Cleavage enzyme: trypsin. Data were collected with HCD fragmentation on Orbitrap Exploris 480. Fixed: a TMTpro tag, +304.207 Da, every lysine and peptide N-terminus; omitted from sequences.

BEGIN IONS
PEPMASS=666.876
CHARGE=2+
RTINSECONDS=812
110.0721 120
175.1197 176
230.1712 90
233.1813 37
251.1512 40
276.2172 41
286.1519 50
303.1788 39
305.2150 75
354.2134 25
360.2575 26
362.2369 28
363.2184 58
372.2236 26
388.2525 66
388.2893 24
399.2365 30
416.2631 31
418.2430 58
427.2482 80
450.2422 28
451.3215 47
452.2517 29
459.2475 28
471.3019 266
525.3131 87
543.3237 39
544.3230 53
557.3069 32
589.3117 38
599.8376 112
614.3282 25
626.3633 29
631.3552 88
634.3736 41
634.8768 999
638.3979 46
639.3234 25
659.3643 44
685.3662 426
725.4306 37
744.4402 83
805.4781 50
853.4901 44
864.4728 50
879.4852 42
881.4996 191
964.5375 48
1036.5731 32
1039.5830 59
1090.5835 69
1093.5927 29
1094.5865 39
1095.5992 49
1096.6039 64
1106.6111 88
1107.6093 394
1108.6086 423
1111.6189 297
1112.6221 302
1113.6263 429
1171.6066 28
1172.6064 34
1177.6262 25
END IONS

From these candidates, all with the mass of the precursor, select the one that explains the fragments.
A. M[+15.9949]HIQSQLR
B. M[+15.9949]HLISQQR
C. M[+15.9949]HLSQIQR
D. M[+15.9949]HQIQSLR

C.

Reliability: 99%
Fragment assignments:
- 110.0721: imm H
- 175.1197: y1
- 286.1519: y2-NH3
- 303.1788: y2
- 305.2150: whole tag
- 399.2365: y3-NH3
- 416.2631: y3
- 450.2422: b5-H2O^2
- 452.2517: b1
- 459.2475: b5^2
- 525.3131: b2-CH4SO
- 544.3230: y4
- 589.3117: b2
- 614.3282: y5-NH3
- 631.3552: y5
- 634.8768: prec-CH4SO^2
- 638.3979: b3-CH4SO
- 725.4306: b4-CH4SO
- 744.4402: y6
- 853.4901: b5-CH4SO
- 864.4728: y7-NH3
- 881.4996: y7